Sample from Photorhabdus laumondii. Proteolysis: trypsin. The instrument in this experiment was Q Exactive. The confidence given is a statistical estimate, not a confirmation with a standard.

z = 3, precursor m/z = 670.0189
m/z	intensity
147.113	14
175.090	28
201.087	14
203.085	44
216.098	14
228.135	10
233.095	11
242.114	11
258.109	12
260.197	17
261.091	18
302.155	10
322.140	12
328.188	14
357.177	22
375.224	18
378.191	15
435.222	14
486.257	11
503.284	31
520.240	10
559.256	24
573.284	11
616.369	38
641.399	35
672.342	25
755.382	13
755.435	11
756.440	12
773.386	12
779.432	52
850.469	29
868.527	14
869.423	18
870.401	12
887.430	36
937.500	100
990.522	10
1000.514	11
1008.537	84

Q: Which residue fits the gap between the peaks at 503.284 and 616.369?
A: Difference 113.085, in line with leucine or isoleucine (L/I) (residue mass 113.084).

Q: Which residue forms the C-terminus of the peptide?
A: Lysine [K].

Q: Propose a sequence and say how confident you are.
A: MAVGEALTNIASAYIQDLK
Confidence: 99%

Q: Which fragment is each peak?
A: 937.50 -> y8, 1008.54 -> y9, 779.43 -> y6, 203.09 -> b2, 616.37 -> y5, 887.43 -> b9, 503.28 -> y4, 850.47 -> y7, 175.09 -> a2, 672.34 -> b7, 559.26 -> b6, 357.18 -> int. IQD, 869.42 -> b9-H2O, 375.22 -> y3, 260.20 -> y2, 435.22 -> int. SAYI, 201.09 -> int. EA, 216.10 -> int. TN, 147.11 -> y1, 755.38 -> b8-H2O, 322.14 -> int. SAY, 258.11 -> int. GEA, 870.40 -> b9-NH3, 773.39 -> b8, 1000.51 -> b10, 486.26 -> y4-NH3, 520.24 -> int. YIQD, 302.16 -> b3, 990.52 -> y9-H2O, 228.14 -> int. NI

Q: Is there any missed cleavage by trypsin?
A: There are none.